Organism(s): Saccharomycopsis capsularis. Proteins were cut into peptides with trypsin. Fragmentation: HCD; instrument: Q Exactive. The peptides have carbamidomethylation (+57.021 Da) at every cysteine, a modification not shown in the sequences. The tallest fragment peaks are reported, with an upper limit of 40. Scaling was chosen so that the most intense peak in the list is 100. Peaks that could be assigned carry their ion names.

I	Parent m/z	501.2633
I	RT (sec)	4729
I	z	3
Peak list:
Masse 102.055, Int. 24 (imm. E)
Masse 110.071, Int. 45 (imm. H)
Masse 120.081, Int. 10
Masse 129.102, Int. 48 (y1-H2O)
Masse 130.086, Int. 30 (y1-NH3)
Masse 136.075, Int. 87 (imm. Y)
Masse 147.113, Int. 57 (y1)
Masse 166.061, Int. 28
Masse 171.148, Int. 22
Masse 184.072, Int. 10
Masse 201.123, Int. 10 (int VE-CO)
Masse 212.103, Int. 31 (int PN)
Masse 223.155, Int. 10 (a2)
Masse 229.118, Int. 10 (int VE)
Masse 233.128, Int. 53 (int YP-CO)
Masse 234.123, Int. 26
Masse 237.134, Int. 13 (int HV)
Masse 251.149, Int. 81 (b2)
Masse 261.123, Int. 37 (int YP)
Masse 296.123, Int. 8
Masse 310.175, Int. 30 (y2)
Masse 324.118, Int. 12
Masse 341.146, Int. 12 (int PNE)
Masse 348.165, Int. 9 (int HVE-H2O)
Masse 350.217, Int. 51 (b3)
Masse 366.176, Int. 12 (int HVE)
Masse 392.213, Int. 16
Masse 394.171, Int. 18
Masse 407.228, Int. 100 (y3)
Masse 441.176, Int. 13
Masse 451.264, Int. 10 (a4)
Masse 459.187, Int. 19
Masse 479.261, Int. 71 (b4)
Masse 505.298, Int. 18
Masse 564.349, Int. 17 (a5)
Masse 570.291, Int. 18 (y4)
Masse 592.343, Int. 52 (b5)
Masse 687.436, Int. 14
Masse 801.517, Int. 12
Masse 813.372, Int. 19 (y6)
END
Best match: IHVELPNEYPYK
Assignment confidence: 0.99
Close rivals: none close
Mods: none
Chemical formula: C71H104N16O20
Calculated mass: 1500.7613 Da
Precursor error: +4.5 ppm
Share of listed intensity explained: 81%
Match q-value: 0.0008
Protein: E2 ubiquitin-conjugating protein (DASC09_005010, A0AAV5QEU2)
Position in protein: 50-61
Residues whose order the peaks leave open: I1-H2, N7-E8